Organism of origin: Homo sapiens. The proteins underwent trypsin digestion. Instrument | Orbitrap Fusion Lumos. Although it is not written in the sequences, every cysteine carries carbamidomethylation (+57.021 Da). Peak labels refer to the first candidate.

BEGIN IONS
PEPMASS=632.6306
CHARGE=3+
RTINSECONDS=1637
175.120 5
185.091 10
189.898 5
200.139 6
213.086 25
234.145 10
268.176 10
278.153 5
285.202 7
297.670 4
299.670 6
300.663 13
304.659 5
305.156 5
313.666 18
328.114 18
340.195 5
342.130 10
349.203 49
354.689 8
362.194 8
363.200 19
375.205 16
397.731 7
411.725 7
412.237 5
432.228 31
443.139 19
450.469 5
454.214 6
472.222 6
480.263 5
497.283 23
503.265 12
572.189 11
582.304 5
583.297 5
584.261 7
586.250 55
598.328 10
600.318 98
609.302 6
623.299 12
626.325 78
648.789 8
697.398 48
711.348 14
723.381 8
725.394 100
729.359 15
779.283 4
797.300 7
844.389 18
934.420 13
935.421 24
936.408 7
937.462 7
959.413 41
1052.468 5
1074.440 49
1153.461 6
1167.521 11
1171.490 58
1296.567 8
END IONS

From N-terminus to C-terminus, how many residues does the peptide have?
17 amino acid residues.

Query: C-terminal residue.
K, that is, lysine.

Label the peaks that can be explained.
278.153 y2 +MK, 375.205 y3 +P, 432.228 y4 +G, 503.265 y5 +A, 600.318 y6 +P, 300.663 y6++, 729.359 y7 +E, 844.389 y8 +D, 959.413 y9 +D, 1074.440 y10 +D, 1171.490 y11 +P, 586.250 y11++, 285.202 b2 +KR, 497.283 b4 +PD, 626.325 b5 +E, 313.666 b5++, 725.394 b6 +V, 363.200 b6++, 411.725 b7++ +P, 1167.521 b10 +DDD, 584.261 b10++, 1296.567 b11 +E, 648.789 b11++, 711.348 y7-H2O, 268.176 b2-NH3, 609.302 b5-NH3, 304.659 b5-H2O++, 305.156 b5-NH3++, 354.689 b6-NH3++, 598.328 a5, 697.398 a6, 185.091 internal PD-CO, 213.086 internal PD, 328.114 internal PDD, 342.130 internal PDE, 443.139 internal PDDD, 454.214 internal PAGPM

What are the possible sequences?
KRPDEVPDDDEPAGPMK
Confidence in the match: 99%